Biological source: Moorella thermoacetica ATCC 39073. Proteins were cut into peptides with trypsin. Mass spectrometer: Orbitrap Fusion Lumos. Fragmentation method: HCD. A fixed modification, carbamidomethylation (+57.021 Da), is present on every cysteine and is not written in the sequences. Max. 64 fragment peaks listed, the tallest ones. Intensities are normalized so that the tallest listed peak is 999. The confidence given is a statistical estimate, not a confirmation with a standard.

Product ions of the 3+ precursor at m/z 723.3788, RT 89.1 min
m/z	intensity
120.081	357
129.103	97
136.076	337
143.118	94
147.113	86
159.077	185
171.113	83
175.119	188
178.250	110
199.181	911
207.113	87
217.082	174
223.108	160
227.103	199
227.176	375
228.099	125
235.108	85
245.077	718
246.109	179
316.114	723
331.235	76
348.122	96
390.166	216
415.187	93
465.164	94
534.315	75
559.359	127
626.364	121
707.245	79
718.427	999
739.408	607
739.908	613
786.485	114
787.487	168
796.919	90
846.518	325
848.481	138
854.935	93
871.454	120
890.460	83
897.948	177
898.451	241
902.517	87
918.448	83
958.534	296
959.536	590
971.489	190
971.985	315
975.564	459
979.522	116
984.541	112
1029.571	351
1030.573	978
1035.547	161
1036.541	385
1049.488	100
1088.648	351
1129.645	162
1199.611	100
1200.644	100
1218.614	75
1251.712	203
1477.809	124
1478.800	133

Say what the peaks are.
Imm-F at 120.081, Imm-Y at 136.076, y1 at 175.119, a2 at 199.181, b2 at 227.176, PEY internal at 390.166, FSDD internal at 465.164, y10^2 at 626.364, y6 at 718.427, y12^2 at 739.408, y12^2 iso1 at 739.908, y13^2 at 796.919, y7 at 846.518, y15^2 at 897.948, y15^2 iso1 at 898.451, y8-NH3 at 958.534, y16^2 at 971.489, y16^2 iso1 at 971.985, y8 at 975.564, y9 at 1088.648, y10 at 1251.712, y12 at 1477.809, y12 iso1 at 1478.800

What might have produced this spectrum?
LLFSDDPEYIEKPGILYR (very high)

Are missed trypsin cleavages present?
None were missed.